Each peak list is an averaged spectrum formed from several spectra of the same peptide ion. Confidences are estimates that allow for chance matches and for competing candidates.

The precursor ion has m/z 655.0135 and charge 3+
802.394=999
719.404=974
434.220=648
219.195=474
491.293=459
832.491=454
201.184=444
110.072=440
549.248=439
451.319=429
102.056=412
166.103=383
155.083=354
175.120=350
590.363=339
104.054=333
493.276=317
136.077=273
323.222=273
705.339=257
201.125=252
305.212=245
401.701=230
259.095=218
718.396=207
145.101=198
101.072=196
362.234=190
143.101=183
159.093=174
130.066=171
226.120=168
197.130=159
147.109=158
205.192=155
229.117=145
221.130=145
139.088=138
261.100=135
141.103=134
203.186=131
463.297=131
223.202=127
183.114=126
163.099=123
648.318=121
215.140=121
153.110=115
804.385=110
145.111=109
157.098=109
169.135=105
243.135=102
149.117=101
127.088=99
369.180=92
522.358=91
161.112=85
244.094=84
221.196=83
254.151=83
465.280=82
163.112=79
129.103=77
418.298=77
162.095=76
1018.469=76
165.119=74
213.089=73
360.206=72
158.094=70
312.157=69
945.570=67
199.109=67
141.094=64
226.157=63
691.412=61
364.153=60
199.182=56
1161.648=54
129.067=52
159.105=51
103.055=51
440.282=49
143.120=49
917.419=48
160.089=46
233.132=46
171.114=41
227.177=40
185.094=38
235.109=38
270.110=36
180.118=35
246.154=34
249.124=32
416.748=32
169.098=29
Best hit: [iTRAQ8plex]-WVELLTDPGVN[Deamidated]GMAR
Reliability: very high, 99%
Elemental formula: C80[13C]7H139N22[15N]O26S
Backbone bonds with an ion: 13 of 14
Protein's organism: Escherichia coli
Peak labels: y1+ +R = 175.120; y2+ +A = 246.154; y4+ +GM = 434.220; y5+ +N[Deamidated] = 549.248; y6+ +V = 648.318; y7+ +G = 705.339; y8+ +P = 802.394; y8++ = 401.701; y9+ +D = 917.419; y10+ +T = 1018.469; b1+ +[iTRAQ8plex]-W = 491.293; b2+ +V = 590.363; b3+ +E = 719.404; b4+ +L = 832.491; b5+ +L = 945.570; b7+ +TD = 1161.648; y1-NH3+ = 158.094; a1+ = 463.297; a3+ = 691.412; int(PGV) = 254.151; int(DPG) = 270.110; int(DPGV) = 369.180; immonium E = 102.056; immonium M = 104.054; immonium W = 159.093; intact tag = 305.212

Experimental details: The sample material stems from Escherichia coli. Fragmentation type: HCD.